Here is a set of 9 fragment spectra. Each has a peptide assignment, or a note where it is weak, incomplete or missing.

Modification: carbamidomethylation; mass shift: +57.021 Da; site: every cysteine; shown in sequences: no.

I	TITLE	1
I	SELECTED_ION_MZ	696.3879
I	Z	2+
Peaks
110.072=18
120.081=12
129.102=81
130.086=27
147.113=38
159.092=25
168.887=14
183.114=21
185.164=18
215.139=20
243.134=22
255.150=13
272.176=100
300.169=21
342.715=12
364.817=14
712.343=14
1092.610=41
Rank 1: WITSYRDLPLK [0.60]
Annotation: 129.102 = y1-H2O, 130.086 = y1-NH3, 147.113 = y1, 159.092 = immonium W, 215.139 = internal IT, 272.176 = a2, 300.169 = b2, 1092.610 = y9

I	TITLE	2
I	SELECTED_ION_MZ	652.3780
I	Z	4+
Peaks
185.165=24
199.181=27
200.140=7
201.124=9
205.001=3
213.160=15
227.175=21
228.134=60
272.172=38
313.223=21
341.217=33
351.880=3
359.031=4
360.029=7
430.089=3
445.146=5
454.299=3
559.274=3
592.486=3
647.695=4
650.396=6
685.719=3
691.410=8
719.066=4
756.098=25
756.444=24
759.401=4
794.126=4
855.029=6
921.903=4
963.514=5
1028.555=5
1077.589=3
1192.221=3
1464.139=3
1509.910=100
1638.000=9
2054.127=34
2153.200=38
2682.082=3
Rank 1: GGIIIVDDDAKPIGIITERDIVRK [0.90]
Modifications: none; Source protein: Putative CBS domain-containing signal transduction (NVIE_024740, A0A060HML9); Residues whose order the peaks leave open: G1-I3, P12-I13, G14-K24
Annotation: 185.165 = internal IV-CO, 199.181 = internal II-CO, 200.140 = a3, 213.160 = internal IV, 227.175 = internal II, 228.134 = b3, 313.223 = a4, 341.217 = b4, 454.299 = b5, 650.396 = y11++, 756.098 = y20+++, 855.029 = y15++, 1509.910 = y13, 1638.000 = y14, 2054.127 = y18, 2153.200 = y19

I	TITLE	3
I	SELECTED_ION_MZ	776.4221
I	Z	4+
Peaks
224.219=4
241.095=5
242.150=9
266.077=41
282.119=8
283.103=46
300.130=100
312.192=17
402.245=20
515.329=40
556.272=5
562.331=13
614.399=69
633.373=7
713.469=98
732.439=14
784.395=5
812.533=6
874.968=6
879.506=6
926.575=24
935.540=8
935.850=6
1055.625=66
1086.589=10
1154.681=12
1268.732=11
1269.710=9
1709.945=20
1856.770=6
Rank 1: NGQPITLHAVFTNPSEKNVENVVVLQVR [0.90]
Modifications: none; Source protein: Uncharacterized protein (NVIE_003100, A0A060HCP5); Residues whose order the peaks leave open: N1-Q3, P4-N13, P14-K17, Q26-R28
Annotation: 242.150 = internal LQ, 282.119 = b3-H2O, 283.103 = b3-NH3, 300.130 = b3, 312.192 = internal PIT, 402.245 = y3, 515.329 = y4, 556.272 = internal PSEKN, 562.331 = internal PITLH, 614.399 = y5, 633.373 = internal PITLHA, 713.469 = y6, 812.533 = y7, 926.575 = y8, 1055.625 = y9, 1154.681 = y10, 1268.732 = y11, 1709.945 = y15

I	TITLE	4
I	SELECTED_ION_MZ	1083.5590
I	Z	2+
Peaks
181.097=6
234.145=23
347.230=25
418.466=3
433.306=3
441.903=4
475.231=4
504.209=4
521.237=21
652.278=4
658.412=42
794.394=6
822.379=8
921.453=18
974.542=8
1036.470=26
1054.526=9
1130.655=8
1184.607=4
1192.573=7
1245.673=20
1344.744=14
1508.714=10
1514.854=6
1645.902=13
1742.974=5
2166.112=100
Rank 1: KYNDMGLVDGVTTNPTLLSK [0.90]
Modifications: none; Source protein: Probable transaldolase (tal, A0A060HKM8); Residues whose order the peaks leave open: K1-D4, G6-L7, G10-V11, T12-N14, P15-L17, S19-K20
Annotation: 234.145 = y2, 347.230 = y3, 504.209 = b4-NH3, 521.237 = b4, 652.278 = b5, 658.412 = y6, 794.394 = a7, 822.379 = b7, 921.453 = b8, 974.542 = y9, 1036.470 = b9, 1130.655 = y11, 1192.573 = b11, 1245.673 = y12, 1344.744 = y13, 1508.714 = b14, 1514.854 = y15, 1645.902 = y16, 2166.112 = p

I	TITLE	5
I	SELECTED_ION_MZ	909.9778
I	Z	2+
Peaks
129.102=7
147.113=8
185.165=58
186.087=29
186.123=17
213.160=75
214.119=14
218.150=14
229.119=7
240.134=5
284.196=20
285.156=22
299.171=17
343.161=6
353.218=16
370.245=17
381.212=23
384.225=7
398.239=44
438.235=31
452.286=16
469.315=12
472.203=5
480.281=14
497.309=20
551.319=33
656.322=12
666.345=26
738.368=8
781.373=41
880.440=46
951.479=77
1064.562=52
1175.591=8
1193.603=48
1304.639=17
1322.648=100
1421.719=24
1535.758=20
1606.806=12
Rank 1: VLANVEELAVDDLGYAK [0.99]
Modifications: none; Source protein: Archaeal thermosome subunit (ths2, A0A060HGQ0); Residues whose order the peaks leave open: V1-L2
Annotation: 129.102 = y1-H2O, 147.113 = y1, 185.165 = a2, 186.087 = internal AN, 186.123 = internal NV-CO, 213.160 = b2, 214.119 = internal NV, 218.150 = y2, 229.119 = internal VE, 284.196 = b3, 285.156 = internal ANV, 299.171 = internal LAN, 343.161 = internal NVE, 370.245 = a4, 381.212 = y3, 398.239 = b4, 438.235 = y4, 469.315 = a5, 472.203 = internal NVEE, 480.281 = b5-NH3, 497.309 = b5, 551.319 = y5, 666.345 = y6, 738.368 = b7-NH3, 781.373 = y7, 880.440 = y8, 951.479 = y9, 1064.562 = y10, 1175.591 = y11-H2O, 1193.603 = y11, 1304.639 = y12-H2O, 1322.648 = y12, 1421.719 = y13, 1535.758 = y14, 1606.806 = y15

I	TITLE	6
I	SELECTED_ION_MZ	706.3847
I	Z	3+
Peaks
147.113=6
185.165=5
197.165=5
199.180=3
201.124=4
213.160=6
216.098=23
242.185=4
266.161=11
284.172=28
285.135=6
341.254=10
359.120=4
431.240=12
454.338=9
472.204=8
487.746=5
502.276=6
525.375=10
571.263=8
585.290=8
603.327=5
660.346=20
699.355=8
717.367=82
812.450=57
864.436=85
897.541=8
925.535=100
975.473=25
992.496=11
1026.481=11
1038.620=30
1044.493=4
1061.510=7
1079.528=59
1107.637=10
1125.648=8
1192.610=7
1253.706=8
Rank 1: KLVLAGDDLLSQFGGTAFHK [0.99]
Modifications: none; Source protein: Putative myo-inositol-1-phosphate synthase (NVIE_008100, A0A060HP99); Residues whose order the peaks leave open: K1-L2, G6-D8
Annotation: 147.113 = y1, 185.165 = internal LV-CO, 201.124 = internal LS, 213.160 = internal LV, 216.098 = internal SQ, 242.185 = b2, 266.161 = y2-H2O, 284.172 = y2, 285.135 = internal FH, 341.254 = b3, 359.120 = internal AGDD, 431.240 = y3, 454.338 = b4, 487.746 = y9-H2O++, 502.276 = y4, 525.375 = b5, 603.327 = y5, 660.346 = y6, 699.355 = y7-H2O, 717.367 = y7, 812.450 = b8, 864.436 = y8, 897.541 = a9, 925.535 = b9, 975.473 = y9-NH3, 992.496 = y9, 1038.620 = b10, 1061.510 = y10-H2O, 1079.528 = y10, 1107.637 = b11-H2O, 1125.648 = b11, 1192.610 = y11, 1253.706 = b12

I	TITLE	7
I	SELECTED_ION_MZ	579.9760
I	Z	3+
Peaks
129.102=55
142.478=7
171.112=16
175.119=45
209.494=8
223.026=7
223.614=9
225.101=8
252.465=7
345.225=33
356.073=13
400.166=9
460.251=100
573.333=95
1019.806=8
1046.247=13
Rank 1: LGVSHEKADDLIDVAR [0.90]
Modifications: none; Source protein: Mevalonate kinase (mvk, A0A060HIS7); Residues whose order the peaks leave open: L1-G2, V3-L11, V14-A15
Annotation: 171.112 = b2, 175.119 = y1, 345.225 = y3, 460.251 = y4, 573.333 = y5

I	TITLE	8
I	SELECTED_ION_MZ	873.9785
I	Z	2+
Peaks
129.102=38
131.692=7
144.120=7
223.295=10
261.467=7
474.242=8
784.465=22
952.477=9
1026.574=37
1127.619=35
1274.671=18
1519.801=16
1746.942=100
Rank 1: KVSSAFTGGQPTVALQR [0.90]
Modifications: none; Source protein: Tryptophan--tRNA ligase (trpS, A0A060HF15); Residues whose order the peaks leave open: K1-V2, S3-A5, G8-Q10, P11-R17
Annotation: 784.465 = y7, 1026.574 = y10, 1127.619 = y11, 1274.671 = y12, 1519.801 = y15, 1746.942 = p

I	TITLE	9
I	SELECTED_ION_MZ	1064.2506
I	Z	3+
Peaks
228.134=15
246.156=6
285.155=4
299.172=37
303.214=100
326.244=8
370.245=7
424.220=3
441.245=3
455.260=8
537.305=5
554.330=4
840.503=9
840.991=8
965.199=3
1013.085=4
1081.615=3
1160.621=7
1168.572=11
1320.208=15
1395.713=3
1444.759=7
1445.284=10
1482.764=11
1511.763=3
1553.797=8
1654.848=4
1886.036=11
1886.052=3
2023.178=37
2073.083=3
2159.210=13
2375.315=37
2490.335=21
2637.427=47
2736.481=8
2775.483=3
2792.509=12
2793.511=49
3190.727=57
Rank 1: INAVGVFDGGTHPFVGPVTTRVEVPLIDKR [0.90]
Modifications: none; Source protein: Translation initiation factor 5A (eIF-5A, A0A060HQQ8); Residues whose order the peaks leave open: I1-N2, G9-H12, P13-V15, G16-D28, K29-R30
Annotation: 228.134 = b2, 285.155 = internal NAV, 299.172 = b3, 303.214 = y2, 455.260 = b5, 537.305 = b6-NH3, 554.330 = b6, 1168.572 = b12, 1444.759 = b28++, 1511.763 = b15, 2023.178 = y18, 2375.315 = y22, 2490.335 = y23, 2637.427 = y24, 2736.481 = y25, 2775.483 = y26-H2O, 2793.511 = y26, 3190.727 = p

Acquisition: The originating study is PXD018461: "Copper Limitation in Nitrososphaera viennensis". organism=Nitrososphaera viennensis EN76. Biomass filtered, bead-beating lysis, TRIzol protein extraction, methanol/acetone wash, in-solution Lys-C/trypsin digestion, desalting; 0.5 µg peptides on EASY-Spray C18, label-free DDA HCD on Q Exactive Plus. Proteins were cut into peptides with trypsin. Acquisition was done on Q Exactive Plus. Fragments with a clear isotope pattern were recalculated as singly charged ions.